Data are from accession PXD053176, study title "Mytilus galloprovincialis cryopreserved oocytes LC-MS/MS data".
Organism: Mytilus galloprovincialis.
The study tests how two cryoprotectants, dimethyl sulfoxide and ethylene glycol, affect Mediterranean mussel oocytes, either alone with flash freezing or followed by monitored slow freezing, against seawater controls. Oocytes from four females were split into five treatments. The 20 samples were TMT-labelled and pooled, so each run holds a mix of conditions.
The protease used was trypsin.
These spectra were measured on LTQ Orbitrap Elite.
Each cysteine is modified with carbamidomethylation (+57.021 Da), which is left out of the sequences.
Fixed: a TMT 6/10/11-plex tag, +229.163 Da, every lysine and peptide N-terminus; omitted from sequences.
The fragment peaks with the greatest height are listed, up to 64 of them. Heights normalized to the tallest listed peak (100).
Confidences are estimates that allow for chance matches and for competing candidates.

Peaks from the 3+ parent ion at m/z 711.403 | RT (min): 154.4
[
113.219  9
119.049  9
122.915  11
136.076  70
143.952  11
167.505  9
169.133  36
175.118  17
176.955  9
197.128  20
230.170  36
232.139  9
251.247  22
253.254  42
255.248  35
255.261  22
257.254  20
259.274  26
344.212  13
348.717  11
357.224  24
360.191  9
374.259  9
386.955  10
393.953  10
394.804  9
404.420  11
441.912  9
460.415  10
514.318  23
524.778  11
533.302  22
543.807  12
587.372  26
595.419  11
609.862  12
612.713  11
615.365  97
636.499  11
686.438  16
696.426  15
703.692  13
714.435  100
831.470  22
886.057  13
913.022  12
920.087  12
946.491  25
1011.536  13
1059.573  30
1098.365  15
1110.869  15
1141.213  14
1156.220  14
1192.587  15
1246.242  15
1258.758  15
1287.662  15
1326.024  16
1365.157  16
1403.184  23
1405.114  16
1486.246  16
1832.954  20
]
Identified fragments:
m/z 175.118: y1
m/z 533.302: y5
m/z 831.470: y8
m/z 946.491: y9
m/z 1059.573: y10
m/z 344.212: b1
m/z 514.318: b3
m/z 615.365: b4
m/z 714.435: b5
m/z 357.224: y3-H2O
m/z 696.426: b5-H2O
m/z 587.372: a4
m/z 686.438: a5
m/z 360.191: internal-PVY
m/z 136.076: imm(Y)
m/z 230.170: intact tag
Peptide candidates:
- NLGTVPVYLDANLASTVR (0.99)
Modifications: only the fixed ones
Calculated monoisotopic mass: 2131.1840 Da
Matched intensity: 43%
Bond coverage: 9 of 17
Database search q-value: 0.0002
Precursor neutral mass: 2131.187 Da